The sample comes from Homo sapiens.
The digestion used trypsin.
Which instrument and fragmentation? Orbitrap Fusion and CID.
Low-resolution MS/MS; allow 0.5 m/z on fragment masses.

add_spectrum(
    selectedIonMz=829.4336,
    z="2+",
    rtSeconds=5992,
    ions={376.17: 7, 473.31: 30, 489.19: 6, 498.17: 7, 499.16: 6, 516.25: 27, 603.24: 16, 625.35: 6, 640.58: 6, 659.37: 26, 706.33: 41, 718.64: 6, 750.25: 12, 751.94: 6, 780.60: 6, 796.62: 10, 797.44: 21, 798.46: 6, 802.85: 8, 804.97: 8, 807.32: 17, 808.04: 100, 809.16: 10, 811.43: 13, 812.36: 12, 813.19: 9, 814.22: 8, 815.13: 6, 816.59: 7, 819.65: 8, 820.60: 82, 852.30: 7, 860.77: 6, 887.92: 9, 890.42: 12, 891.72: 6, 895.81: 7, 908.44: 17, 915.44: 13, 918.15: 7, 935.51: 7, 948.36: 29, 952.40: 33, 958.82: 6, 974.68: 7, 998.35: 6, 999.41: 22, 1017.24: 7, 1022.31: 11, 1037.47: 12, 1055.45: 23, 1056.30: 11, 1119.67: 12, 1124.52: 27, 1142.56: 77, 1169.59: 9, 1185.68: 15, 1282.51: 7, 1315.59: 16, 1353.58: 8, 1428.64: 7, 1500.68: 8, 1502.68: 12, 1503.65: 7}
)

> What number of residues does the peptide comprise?
The peptide has 10 residues.

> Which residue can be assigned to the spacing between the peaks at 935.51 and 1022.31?
The peaks are 86.80 apart, matching serine (S) with residue mass 87.03.

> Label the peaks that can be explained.
376.17: y1, 489.19: b2, 659.37: y4, 706.33: b4-NH3, 820.60: precursor-H2O 2+, 852.30: b5-H2O, 935.51: y6, 999.41: b6, 1022.31: y7, 1169.59: y8, 1282.51: b9

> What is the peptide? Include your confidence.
{"[TMT6plex]-MQFSFEGPEK[TMT6plex]": 0.98}

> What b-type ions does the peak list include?
b2, b6 and b9.

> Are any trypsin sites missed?
It has none.

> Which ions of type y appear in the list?
y1, y4, y6, y7 and y8.

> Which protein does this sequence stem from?
IQ motif and SEC7 domain-containing protein 1 (IQSEC1, Q6DN90), residues 177 to 186.